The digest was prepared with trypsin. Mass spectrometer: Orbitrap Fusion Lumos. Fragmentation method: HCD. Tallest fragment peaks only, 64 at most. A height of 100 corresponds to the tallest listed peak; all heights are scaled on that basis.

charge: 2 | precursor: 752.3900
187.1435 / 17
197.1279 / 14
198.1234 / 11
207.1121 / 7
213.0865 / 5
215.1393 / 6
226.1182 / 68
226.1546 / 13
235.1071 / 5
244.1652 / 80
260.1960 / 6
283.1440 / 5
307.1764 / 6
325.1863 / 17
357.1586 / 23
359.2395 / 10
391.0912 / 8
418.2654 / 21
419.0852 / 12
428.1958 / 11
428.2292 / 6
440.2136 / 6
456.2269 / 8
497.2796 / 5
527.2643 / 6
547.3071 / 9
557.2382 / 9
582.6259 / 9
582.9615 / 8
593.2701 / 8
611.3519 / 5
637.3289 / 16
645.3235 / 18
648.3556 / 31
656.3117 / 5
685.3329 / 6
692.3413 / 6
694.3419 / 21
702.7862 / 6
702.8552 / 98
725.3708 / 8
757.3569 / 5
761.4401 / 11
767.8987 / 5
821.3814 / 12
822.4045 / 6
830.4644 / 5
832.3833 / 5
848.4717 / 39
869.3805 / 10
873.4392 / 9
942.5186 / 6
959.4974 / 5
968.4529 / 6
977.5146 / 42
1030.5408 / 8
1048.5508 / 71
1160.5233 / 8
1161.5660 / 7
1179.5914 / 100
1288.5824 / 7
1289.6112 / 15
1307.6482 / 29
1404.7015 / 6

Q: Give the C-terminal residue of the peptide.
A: Lysine, i.e. K.

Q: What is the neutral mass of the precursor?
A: (m/z − 1.00728) × 2 = 1502.765 Da.

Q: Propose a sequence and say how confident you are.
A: VPQMAESITEGTLK
Estimated confidence: very strong, 99%
Close rivals: nothing close

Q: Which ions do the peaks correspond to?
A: 260.1960 (y2+); 418.2654 (y4+); 547.3071 (y5+); 648.3556 (y6+); 761.4401 (y7+); 848.4717 (y8+); 977.5146 (y9+); 1048.5508 (y10+); 1179.5914 (y11+); 1307.6482 (y12+); 1404.7015 (y13+); 702.8552 (y13++); 197.1279 (b2+); 325.1863 (b3+); 456.2269 (b4+); 527.2643 (b5+); 656.3117 (b6+); 830.4644 (y8-H2O+); 959.4974 (y9-H2O+); 1030.5408 (y10-H2O+); 645.3235 (y12-H2O++); 694.3419 (y13-NH3++); 307.1764 (b3-H2O+); 428.2292 (a4+); 187.1435 (int IT-CO); 198.1234 (int PQ-CO); 215.1393 (int IT); 226.1182 (int PQ); 357.1586 (int PQM); 428.1958 (int PQMA); 557.2382 (int PQMAE)